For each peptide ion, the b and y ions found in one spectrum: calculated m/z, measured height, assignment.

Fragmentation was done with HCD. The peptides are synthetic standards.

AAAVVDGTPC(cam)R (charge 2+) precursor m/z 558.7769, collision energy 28
143.081	12	b2
214.119	48	b3
313.187	40	b4
402.687	5	y7++
412.255	9	b5
432.202	19	y3
452.221	3	y8++
487.740	3	y9++
527.282	2	b6
533.250	5	y4
590.271	36	y5
705.298	72	y6
804.367	100	y7
903.435	17	y8
974.472	10	y9

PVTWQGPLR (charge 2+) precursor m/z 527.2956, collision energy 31
175.119	4	y1
197.128	27	b2
298.176	13	b3
378.711	1	y6++
385.256	3	y3
442.277	20	y4
484.255	2	b4
570.336	19	y5
612.314	2	b5
756.415	24	y6
857.463	100	y7
956.531	17	y8

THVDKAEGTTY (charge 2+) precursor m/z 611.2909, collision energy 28
182.081	18	y1
239.114	100	b2
283.129	42	y2
338.182	48	b3
453.209	8	b4
470.230	15	b9++
520.754	37	b10++
560.767	44	y10++
570.241	7	y5
652.341	6	b6
781.384	15	b7
838.405	9	b8
884.400	55	y8
939.453	28	b9
983.468	76	y9
1040.501	7	b10

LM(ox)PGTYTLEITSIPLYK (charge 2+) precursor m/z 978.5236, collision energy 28
147.113	4	y1
261.127	24	b2
310.176	4	y2
520.313	50	y4
679.312	4	b6
720.429	7	y6
821.477	13	y7
848.464	100	y15++
934.561	11	y8
1063.603	13	y9
1176.688	9	y10
1277.735	9	y11
1440.798	4	y12
1695.920	13	y15

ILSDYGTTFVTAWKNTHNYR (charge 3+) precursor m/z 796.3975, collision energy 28
175.119	4	y1
227.175	32	b2
314.207	4	b3
429.234	4	b4
452.225	1	y3
589.284	2	y4
645.821	4	y10++
690.332	1	y5
768.889	5	y12++
804.375	6	y6
819.413	8	y13++
869.937	7	y14++
898.447	32	y15++
899.954	3	b16++
932.470	5	y7
968.484	4	b17++
979.979	23	y16++
998.483	1	b9
1037.493	15	y17++
1081.009	100	y18++
1118.549	5	y8
1137.551	14	y19++
1189.586	5	y9
1290.634	7	y10
1389.702	2	y11

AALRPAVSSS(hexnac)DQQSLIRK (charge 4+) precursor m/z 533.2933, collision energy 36
143.081	14	b2
147.113	10	y1
256.166	2	b3
265.195	2	y4++
290.682	6	b6++
303.214	23	y2
308.711	3	y5++
340.216	11	b7++
372.740	3	y6++
383.732	12	b8++
412.267	33	b4
416.298	23	y3
427.248	5	b9++
436.769	11	y7++
494.283	10	y8++
529.382	28	y4
580.357	57	b6
616.414	100	y5
679.425	74	b7
744.473	63	y6
766.457	39	b8
853.489	24	b9
872.531	28	y7
987.558	18	y8